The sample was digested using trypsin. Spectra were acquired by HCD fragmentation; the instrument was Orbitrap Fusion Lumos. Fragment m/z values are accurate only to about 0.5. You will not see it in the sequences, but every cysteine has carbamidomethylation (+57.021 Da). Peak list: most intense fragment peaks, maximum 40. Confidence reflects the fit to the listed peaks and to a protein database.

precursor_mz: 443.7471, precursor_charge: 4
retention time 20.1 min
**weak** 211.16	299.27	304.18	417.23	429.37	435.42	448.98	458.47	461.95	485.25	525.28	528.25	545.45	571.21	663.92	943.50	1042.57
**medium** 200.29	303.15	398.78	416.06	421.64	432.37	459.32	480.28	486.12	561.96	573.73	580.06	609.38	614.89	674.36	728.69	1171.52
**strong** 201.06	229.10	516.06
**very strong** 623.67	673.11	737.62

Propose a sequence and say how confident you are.
- AQVEVSQIRSEIEKR, 99%

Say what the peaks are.
200.29 is b2; 299.27 is b3; 303.15 is y2; 416.06 is y10+++; 432.37 is y3; 459.32 is y7++; 486.12 is y12-H2O+++; 516.06 is y8++; 525.28 is y13+++; 545.45 is y4; 561.96 is y14-H2O+++; 580.06 is y9++; 623.67 is y10++; 663.92 is y11-H2O++; 673.11 is y11++; 728.69 is y12-H2O++; 737.62 is y12++

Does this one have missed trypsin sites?
2, C-terminal to R9 and K14.

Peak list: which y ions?
y2, y3, y4, y7, y8, y9, y10, y11, y12 and y13.